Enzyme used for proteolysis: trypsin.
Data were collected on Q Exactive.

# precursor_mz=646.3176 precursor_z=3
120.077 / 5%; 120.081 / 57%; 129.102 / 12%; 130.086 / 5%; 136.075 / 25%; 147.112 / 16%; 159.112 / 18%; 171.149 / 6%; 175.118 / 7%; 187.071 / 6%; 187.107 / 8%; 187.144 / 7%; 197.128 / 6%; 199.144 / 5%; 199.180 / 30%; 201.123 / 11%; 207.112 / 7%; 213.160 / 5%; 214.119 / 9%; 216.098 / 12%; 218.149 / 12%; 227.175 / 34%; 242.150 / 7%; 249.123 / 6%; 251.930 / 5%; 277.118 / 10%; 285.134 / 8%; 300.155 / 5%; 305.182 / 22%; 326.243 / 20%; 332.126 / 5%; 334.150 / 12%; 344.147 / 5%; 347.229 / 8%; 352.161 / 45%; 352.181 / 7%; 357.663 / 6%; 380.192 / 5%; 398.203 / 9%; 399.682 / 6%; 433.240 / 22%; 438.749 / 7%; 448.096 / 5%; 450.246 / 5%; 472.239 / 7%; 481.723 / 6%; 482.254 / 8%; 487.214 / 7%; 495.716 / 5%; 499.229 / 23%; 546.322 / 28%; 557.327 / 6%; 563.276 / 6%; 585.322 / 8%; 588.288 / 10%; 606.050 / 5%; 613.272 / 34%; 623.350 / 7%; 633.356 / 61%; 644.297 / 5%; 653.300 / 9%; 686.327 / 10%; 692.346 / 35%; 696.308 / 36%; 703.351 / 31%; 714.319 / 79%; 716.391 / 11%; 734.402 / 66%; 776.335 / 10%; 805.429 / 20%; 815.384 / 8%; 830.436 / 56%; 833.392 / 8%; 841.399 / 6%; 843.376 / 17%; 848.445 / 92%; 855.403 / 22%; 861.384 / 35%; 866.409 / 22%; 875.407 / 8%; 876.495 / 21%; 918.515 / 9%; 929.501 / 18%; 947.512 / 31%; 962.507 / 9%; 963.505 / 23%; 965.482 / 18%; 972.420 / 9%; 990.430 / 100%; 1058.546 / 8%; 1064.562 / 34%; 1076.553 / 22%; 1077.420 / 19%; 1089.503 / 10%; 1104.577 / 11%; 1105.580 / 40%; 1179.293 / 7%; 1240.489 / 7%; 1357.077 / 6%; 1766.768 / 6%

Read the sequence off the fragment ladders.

The neutral mass is 1935.931 Da for the 3+ precursor at m/z 646.3176.

Series: y; read from: C-terminus; start: water plus a proton (19.018):
y1 147.112: +128.094 = K
y2 218.149: +71.037 = A
y3 305.182: +87.033 = S
y4 433.240: +128.058 = Q
y5 546.322: +113.082 = L/I
y6 633.356: +87.034 = S
y7 734.402: +101.046 = T
y8 848.445: +114.043 = N
y9 947.512: +99.067 = V
y10 1076.553: +129.041 = E
From the end of the y ladder to the whole peptide (MH+): 860.39 = residues not identified by this step

Beginning at a proton (1.007), read the b ions from the N-terminus:
b(n) 352.161: +351.154 = residues not identified by this step
b(n) 499.229: +147.068 = F
b(n) 613.272: +114.043 = N
b(n) 714.319: +101.047 = T
b(n) 861.384: +147.065 = F
b(n) 990.430: +129.046 = E
b(n) 1089.503: +99.073 = V

Combined: [351.154]FNTFEVNTSLQSAK. These steps give only the mass of each gap. Read L as L or I.

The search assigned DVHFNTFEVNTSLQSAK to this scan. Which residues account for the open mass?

Gap 351.154 -> DVH (351.154)
Its calculated mass is 1935.933 Da, and the precursor gives 1935.931.

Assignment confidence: 99%
Fragment annotation: 120.081 immonium F; 129.102 y1-H2O; 130.086 y1-NH3; 147.112 y1; 187.107 a2; 201.123 y2-NH3; 214.119 internal VN; 216.098 internal NT; 218.149 y2; 242.150 internal LQ; 249.123 internal TF; 277.118 internal FE; 285.134 internal HF; 305.182 y3; 334.150 b3-H2O; 352.161 b3; 357.663 b6²⁺; 433.240 y4; 495.716 b8²⁺; 499.229 b4; 546.322 y5; 613.272 b5; 633.356 y6; 686.327 a6; 696.308 b12²⁺; 714.319 b6; 716.391 y7-H2O; 734.402 y7; 830.436 y8-H2O; 833.392 a7; 843.376 b7-H2O; 848.445 y8; 861.384 b7; 929.501 y9-H2O; 947.512 y9; 972.420 b8-H2O; 990.430 b8; 1058.546 y10-H2O; 1076.553 y10; 1089.503 b9
Apparently also in the isolation window: SVGELLQNQFR (2+), giving 175.118 y1; 450.246 y3; 692.346 y5; 805.429 y6; 918.515 y7; 1104.577 y9